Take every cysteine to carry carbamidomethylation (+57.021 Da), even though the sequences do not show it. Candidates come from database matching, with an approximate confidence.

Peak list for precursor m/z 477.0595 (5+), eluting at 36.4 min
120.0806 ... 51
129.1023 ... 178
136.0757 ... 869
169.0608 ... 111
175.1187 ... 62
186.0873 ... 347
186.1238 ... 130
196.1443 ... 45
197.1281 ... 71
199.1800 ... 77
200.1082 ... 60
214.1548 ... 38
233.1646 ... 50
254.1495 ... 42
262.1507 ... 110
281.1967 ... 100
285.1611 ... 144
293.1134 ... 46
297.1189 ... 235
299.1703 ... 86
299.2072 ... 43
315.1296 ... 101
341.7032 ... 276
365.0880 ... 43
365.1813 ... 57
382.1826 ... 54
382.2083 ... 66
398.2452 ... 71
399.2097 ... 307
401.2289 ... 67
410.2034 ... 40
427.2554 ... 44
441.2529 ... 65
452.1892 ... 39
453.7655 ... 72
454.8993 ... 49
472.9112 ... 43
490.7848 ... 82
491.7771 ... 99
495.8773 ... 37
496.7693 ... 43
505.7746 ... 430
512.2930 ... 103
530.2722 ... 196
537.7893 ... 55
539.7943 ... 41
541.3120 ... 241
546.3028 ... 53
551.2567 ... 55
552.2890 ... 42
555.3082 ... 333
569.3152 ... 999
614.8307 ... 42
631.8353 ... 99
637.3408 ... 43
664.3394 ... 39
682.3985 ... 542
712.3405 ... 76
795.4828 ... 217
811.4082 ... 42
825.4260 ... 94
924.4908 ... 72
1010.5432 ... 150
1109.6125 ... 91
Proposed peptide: GKLFLGHGAEVYEGQIIGIHSR 99%
Mods: none
Calculated mass: 2380.2652 Da
Precursor mass error: -1.7 ppm
Intensity explained: 73%
Backbone bonds with an ion: 13 of 21
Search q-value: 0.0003
Measured neutral mass: 2380.261 Da
Order not shown by the fragments: G1-K2, F4-A9, Y12-E13, G14-Q15
Assigned peaks: [(120.0806, "F immonium"), (136.0757, "Y immonium"), (175.1187, "y1"), (186.0873, "int GQ"), (186.1238, "b2"), (200.1082, "y3^2"), (262.1507, "y2"), (281.1967, "b3-18"), (285.1611, "y5^2"), (293.1134, "int YE"), (297.1189, "int EGQ-18"), (299.1703, "int GQI"), (299.2072, "b3"), (315.1296, "int EGQ"), (341.7032, "y6^2"), (382.1826, "y3-17"), (398.2452, "y7^2"), (399.2097, "y3"), (441.2529, "b9^2"), (453.7655, "y8-17^2"), (490.7848, "y9^2"), (496.7693, "b10-18^2"), (505.7746, "b10^2"), (512.2930, "y4"), (546.3028, "b11-18^2"), (552.2890, "y5-17"), (555.3082, "b11^2"), (569.3152, "y5"), (682.3985, "y6"), (795.4828, "y7"), (1010.5432, "b10"), (1109.6125, "b11")]

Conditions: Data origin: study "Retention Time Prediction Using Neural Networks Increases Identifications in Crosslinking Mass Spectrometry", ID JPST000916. Derived from Escherichia coli. The study develops a neural network (xiRT) to predict chromatographic retention times of crosslinked peptides and uses them to rescore crosslink identifications. Data come from a DSS-crosslinked E. coli lysate separated by SEC, SCX, hSAX and reversed-phase chromatography, and from a crosslinked Fanconi anaemia monoubiquitin ligase complex separated by SCX and reversed phase. Enzymatic digestion was performed using trypsin. The measurements were made on Q Exactive.